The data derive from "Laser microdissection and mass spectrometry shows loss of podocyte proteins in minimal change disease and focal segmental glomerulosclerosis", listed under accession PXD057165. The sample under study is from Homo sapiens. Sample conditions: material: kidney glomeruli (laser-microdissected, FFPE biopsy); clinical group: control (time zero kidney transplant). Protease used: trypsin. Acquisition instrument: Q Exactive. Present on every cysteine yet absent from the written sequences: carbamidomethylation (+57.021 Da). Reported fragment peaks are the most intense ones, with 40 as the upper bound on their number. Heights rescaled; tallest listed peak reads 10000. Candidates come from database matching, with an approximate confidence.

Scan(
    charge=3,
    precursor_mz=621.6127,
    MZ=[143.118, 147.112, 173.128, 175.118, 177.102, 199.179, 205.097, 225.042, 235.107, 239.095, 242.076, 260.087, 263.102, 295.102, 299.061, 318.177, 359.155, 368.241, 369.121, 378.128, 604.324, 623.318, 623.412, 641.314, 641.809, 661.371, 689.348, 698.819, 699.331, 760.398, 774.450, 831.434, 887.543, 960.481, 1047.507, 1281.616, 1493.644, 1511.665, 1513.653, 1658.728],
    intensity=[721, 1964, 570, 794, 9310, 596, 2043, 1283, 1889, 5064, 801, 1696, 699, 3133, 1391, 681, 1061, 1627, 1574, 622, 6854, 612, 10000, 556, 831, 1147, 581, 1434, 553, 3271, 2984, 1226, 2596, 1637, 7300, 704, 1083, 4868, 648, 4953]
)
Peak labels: {"y1": 147.112, "a2": 177.102, "b2": 205.097, "int. SF": 235.107, "int. FD": 263.102, "int. FDD": 378.128, "y11²⁺": 641.314, "y12²⁺": 698.819, "y6": 760.398, "y7": 831.434, "y8": 960.481, "y9": 1047.507, "y11": 1281.616, "y13-H2O": 1493.644, "y13": 1511.665, "y14": 1658.728}
First choice: GFFDDSFSEAHSEFLK (0.99)
Calculated mass: 1861.8159 Da; Mass error: +0.2 ppm; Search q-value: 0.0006; Protein: Protein disulfide-isomerase A3 (PDIA3, P30101); Organism: Homo sapiens; Precursor neutral mass: 1861.816 Da